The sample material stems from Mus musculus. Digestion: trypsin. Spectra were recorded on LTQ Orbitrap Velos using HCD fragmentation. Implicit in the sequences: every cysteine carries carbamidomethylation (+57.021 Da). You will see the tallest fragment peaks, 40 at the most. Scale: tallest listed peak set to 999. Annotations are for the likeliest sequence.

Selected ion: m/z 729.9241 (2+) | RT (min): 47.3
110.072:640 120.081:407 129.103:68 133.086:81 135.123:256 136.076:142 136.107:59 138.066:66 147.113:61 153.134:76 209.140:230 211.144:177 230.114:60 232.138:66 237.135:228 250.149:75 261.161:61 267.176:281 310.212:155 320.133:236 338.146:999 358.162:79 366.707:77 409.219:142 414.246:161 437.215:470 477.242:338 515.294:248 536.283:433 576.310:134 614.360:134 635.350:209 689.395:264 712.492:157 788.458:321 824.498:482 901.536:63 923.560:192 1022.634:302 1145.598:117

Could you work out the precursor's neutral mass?
Take the m/z, subtract 1.00728, multiply what remains by 2, and you get 1457.834 Da.

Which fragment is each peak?
y1 +K(+6) 153.134, y2 +N 267.176, y3 +F 414.246, y4 +T 515.294, y5 +V 614.360, y7 +PI 824.498, y8 +V 923.560, y9 +V 1022.634, b3 +AEH 338.146, b4 +V 437.215, b5 +V 536.283, b6 +V 635.350, b7++ +P 366.707, y1-H2O 135.123, y1-NH3 136.107, y2-NH3 250.149, b3-H2O 320.133, a4 409.219, internal HV-CO 209.140, internal PI 211.144, internal HV 237.135, internal VPI 310.212, immonium H 110.072, immonium F 120.081

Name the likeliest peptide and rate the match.
AEHVVVPIVTFNK(+6) (very strong)

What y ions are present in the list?
y1, y2, y3, y4, y5, y7, y8 and y9.

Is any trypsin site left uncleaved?
No missed cleavages.